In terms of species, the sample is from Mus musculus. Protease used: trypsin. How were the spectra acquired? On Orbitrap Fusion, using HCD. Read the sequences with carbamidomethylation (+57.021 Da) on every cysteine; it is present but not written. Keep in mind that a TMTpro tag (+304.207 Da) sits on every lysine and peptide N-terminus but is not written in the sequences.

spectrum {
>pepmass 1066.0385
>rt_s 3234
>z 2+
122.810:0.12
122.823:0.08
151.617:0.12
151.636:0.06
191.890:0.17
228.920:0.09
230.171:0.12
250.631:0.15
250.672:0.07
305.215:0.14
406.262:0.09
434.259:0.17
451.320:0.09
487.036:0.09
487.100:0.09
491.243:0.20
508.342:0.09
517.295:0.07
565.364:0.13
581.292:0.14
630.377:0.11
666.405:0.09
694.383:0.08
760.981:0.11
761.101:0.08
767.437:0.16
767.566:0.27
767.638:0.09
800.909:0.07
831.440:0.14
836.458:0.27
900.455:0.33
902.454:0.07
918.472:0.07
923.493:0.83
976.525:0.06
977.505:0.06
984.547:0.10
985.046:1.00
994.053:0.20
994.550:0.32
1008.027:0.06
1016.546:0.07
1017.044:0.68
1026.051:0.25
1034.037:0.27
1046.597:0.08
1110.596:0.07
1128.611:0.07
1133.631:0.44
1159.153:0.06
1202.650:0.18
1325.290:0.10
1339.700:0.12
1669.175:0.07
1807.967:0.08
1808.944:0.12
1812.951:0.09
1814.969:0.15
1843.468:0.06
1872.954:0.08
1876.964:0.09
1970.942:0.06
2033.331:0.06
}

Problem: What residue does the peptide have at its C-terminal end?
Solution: K, that is, lysine.

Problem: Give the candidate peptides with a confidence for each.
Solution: {"EM[+15.9949]LHS[+79.9663]PLPCTGGK": "confident"}

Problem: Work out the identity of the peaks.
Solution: 305.22 = cleaved tag | 406.26 = a1 | 434.26 = b1 | 451.32 = y1 | 508.34 = y2 | 517.30 = b2-CH4SO | 565.36 = y3 | 581.29 = b2 | 630.38 = b3-CH4SO | 666.41 = y4 | 694.38 = b3 | 767.44 = b4-CH4SO | 831.44 = b4 | 900.46 = b5-H3PO4 | 923.49 = y6 | 1017.04 = p-H3PO4 2+ | 1034.04 = p-CH4SO 2+ | 1110.60 = b7-H3PO4 | 1133.63 = y8 | 1202.65 = y9-H3PO4 | 1339.70 = y10-H3PO4